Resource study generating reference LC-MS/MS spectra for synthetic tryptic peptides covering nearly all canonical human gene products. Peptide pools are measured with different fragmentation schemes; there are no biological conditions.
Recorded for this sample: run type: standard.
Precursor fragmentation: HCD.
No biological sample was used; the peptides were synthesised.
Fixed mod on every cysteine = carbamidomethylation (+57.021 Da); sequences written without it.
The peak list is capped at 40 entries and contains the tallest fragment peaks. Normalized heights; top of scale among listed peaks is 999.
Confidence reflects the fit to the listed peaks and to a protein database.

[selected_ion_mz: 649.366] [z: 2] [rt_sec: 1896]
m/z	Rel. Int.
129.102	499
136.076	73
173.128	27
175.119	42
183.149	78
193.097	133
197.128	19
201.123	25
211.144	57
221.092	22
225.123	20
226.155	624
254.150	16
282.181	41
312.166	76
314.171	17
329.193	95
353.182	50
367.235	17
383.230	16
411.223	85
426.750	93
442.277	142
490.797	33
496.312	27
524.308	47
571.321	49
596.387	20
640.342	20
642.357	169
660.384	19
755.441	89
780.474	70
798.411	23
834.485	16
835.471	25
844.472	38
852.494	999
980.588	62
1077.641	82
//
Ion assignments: immonium Y at 136.076 | y1 at 175.119 | int PL-CO at 183.149 | a2 at 193.097 | int PL at 211.144 | b2 at 221.092 | int PK at 226.155 | int PLA at 282.181 | y3-NH3 at 312.166 | int LAE at 314.171 | y3 at 329.193 | int PLAE at 411.223 | y8++ at 426.750 | y4 at 442.277 | y9++ at 490.797 | int PLAEL at 524.308 | y5 at 571.321 | y6 at 642.357 | y7 at 755.441 | y8-H2O at 834.485 | y8-NH3 at 835.471 | y8 at 852.494 | y9 at 980.588 | y10 at 1077.641
Leading candidate: GYPKPLAELPGR, 0.99
Modifications: none; Formula: C60H96N16O16; Theoretical neutral mass: 1296.7190 Da; Neutral mass: 1296.717 Da; Residues whose order the peaks leave open: G1-Y2, P10-G11